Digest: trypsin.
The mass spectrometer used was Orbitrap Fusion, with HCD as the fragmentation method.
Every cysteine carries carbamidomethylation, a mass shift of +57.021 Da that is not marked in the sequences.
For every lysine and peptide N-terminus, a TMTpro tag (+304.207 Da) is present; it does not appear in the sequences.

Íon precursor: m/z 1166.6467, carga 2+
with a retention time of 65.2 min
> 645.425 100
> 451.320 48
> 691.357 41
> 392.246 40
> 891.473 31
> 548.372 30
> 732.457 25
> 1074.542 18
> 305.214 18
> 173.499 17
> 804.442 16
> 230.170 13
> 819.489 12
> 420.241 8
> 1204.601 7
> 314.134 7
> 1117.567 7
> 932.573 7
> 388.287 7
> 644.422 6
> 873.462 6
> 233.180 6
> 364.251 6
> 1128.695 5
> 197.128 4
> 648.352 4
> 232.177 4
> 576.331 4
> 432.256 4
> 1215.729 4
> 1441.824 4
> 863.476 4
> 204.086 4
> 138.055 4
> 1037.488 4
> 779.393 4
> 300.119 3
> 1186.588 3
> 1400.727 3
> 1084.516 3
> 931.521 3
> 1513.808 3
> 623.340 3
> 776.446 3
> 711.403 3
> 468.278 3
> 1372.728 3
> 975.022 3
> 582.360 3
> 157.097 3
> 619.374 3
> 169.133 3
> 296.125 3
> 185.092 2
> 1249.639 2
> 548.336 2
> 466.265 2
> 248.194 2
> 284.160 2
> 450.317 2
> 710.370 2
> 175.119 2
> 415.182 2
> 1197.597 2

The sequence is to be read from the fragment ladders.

The uncharged mass of the precursor at m/z 1166.6467 (2+) is 2331.279 Da.

y-ion ladder, read starting at the C-terminus, from H2O plus a proton (19.018):
y1 451.320: +432.302 = K(+304.21)
y2 548.372: +97.052 = P
y3 645.425: +97.053 = P
y4 732.457: +87.032 = S
y5 819.489: +87.032 = S
y6 932.573: +113.084 = L/I
y8 1128.695: +196.122 = perhaps P + V (order unknown)
y9 1215.729: +87.034 = S
y11 1441.824: +226.095 = perhaps E + P (order unknown)
From the final y ion to the full peptide (MH+): 890.46 = unidentified residues

b series | from N-terminus | start H+ (1.007):
b1 392.246: +391.239 = S with the terminal +304.21
b3 576.331: +184.085 = perhaps P + S (order unknown)
b4 691.357: +115.026 = D
b5 804.442: +113.085 = L/I
b6 891.473: +87.031 = S
b8 1117.567: +226.094 = perhaps E + P (order unknown)
b9 1204.601: +87.034 = S
b11 1400.727: +196.126 = perhaps P + V (order unknown)
b12 1513.808: +113.081 = L/I

That gives S[gap 184.085]DLS[gap 226.094]S[gap 196.126]LSSPPK; these steps do not settle the rest. Leu and Ile weigh the same, so both are written L.

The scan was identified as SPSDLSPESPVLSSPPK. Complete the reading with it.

184.085: PS, 184.085 by calculation
226.094: PE, 226.095 by calculation
196.126: PV, 196.121 by calculation
Total: 2331.282 Da calculated, 2331.279 Da from the precursor.

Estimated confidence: 0.99
Peak identities:
- int. PS-CO, 157.097
- int. PV-CO, 169.133
- int. PS, 185.092
- int. PV, 197.128
- int. SPV, 284.160
- int. SPE-H2O, 296.125
- int. PSD, 300.119
- cleaved tag, 305.214
- int. SPE, 314.134
- a(1), 364.251
- b(1), 392.246
- y(1), 451.320
- a(3), 548.336
- y(2), 548.372
- b(3), 576.331
- int. PESPVL, 623.340
- y(3), 645.425
- b(4), 691.357
- y(4), 732.457
- a(5), 776.446
- b(5), 804.442
- y(5), 819.489
- a(6), 863.476
- b(6)-H2O, 873.462
- b(6), 891.473
- y(6), 932.573
- b(8), 1117.567
- y(8), 1128.695
- b(9)-H2O, 1186.588
- b(9), 1204.601
- y(9), 1215.729
- a(11), 1372.728
- b(11), 1400.727
- y(11), 1441.824
- b(12), 1513.808